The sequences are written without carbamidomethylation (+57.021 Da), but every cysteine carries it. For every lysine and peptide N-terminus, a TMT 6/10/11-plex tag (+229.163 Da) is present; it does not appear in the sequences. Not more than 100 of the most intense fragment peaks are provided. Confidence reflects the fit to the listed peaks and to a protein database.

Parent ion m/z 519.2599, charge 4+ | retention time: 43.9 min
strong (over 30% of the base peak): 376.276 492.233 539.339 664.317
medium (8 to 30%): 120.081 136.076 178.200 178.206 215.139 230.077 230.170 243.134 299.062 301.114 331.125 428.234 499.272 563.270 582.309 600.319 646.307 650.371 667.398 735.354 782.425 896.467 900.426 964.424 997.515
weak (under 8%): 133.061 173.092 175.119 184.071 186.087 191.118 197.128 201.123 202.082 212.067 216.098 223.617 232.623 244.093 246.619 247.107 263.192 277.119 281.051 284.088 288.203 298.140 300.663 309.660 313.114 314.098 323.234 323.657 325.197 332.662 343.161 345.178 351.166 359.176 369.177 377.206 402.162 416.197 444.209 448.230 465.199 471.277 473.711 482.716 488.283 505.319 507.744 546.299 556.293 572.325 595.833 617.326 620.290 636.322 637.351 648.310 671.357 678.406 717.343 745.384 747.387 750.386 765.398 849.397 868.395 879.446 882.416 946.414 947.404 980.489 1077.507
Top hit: M[+15.9949]DATANDITNDQYK, probability 0.99
PTMs: oxidation on M1 | Intensity explained: 70% | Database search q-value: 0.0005
Explained peaks: y1 (376.276); y2 (539.339); y3 (667.398); y4 (782.425); y5 (896.467); y6 (997.515); b1 (377.206); b2 (492.233); b3 (563.270); b4 (664.317); b5 (735.354); b6 (849.397); b7 (964.424); b8 (1077.507); y3-NH3 (650.371); y4-NH3 (765.398); y5-NH3 (879.446); y6-NH3 (980.489); b2-CH4SO (428.234); b3-CH4SO (499.272); b4-CH4SO (600.319); b4-H2O (646.307); b5-CH4SO (671.357); b5-H2O (717.343); b7-CH4SO (900.426); b7-H2O (946.414); b7-NH3 (947.404); a4 (636.322); int AT (173.092); int AN (186.087); int IT-H2O (197.128); int ND-CO (202.082); int IT (215.139); int TN (216.098); int ND (230.077); int DQ (244.093); int AND (301.114); int TND-H2O (313.114); int TND (331.125); int NDI (343.161); int TAND (402.162); int NDIT (444.209); immonium Y (136.076); intact tag (230.170)

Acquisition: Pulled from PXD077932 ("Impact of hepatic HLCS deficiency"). The specimen is from Mus musculus. Conditions of this sample: run type: fraction series; material: liver; genotype: Hlcs floxed; time: 24 h fasted; tmt mix: eGFP-injected control and iCre-injected Hlcs liver knockout; fraction: 22. Enzyme: trypsin. Setup: Orbitrap Fusion Lumos, HCD.